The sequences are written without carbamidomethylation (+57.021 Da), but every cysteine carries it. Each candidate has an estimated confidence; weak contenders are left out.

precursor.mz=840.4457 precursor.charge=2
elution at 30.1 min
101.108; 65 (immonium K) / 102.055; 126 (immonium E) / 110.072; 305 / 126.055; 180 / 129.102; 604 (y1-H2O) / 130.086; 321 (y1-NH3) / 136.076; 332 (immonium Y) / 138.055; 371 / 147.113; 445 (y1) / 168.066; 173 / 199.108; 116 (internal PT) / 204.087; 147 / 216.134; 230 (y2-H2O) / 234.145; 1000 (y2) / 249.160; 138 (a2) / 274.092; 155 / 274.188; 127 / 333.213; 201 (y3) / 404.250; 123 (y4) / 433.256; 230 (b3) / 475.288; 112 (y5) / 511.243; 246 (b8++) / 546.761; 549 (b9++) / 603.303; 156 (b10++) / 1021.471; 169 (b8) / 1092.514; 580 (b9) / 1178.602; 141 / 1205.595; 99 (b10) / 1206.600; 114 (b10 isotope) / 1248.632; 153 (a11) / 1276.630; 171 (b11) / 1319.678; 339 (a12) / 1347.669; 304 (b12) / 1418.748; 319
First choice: YIRPTCTEALAAVSK (0.99)
Molecular formula: C73H122N20O23S
Monoisotopic mass: 1678.8712 Da
Precursor mass error: +3.3 ppm
Matched intensity: 78%
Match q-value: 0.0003
Protein: Carboxypeptidase B2 (CPB2, A0A5F5PLV2)
Taxon: Equus caballus

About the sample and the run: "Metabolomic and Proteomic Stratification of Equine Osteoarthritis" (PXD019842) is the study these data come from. The sample was taken from Equus caballus. Synovial fluid treated with hyaluronidase and filtered; native or ProteoMiner-depleted; trypsin (plus Lys-C for depleted) digestion; nanoLC Q Exactive, 60, 90 or 120 min gradients. Experimental condition: material: synovial fluid; extract: native (no depletion). Enzymatic digestion was performed using trypsin. Measurements were performed with Q Exactive as the instrument.